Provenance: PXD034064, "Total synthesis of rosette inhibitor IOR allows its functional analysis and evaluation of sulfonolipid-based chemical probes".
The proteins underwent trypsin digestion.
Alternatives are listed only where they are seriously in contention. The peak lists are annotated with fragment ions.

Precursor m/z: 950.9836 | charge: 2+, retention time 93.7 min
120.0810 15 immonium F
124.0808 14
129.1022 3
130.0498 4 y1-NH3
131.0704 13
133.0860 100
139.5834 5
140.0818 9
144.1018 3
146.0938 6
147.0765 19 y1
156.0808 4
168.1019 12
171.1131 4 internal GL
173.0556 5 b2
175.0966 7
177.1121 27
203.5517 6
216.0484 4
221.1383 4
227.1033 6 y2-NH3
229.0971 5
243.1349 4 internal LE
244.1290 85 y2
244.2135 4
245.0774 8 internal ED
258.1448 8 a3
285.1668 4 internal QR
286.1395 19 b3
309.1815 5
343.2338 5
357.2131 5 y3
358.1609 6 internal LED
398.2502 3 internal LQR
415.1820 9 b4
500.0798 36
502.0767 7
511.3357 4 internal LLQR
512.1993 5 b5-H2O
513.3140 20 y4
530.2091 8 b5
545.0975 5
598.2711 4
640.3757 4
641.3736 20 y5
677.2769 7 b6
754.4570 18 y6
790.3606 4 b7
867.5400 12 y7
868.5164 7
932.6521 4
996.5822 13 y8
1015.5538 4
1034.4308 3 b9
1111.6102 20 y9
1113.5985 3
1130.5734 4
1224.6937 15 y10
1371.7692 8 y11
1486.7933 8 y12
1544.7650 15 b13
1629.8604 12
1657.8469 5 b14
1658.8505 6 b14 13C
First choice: DGLEDFLDELLQRLPQ
Probability: 0.99
Close rivals: n/a
PTMs: none
Chemical formula: C84H133N21O29
Calculated monoisotopic mass: 1899.9578 Da
Error: -2.7 ppm
Share of listed intensity explained: 55%
Neutral mass: 1899.953 Da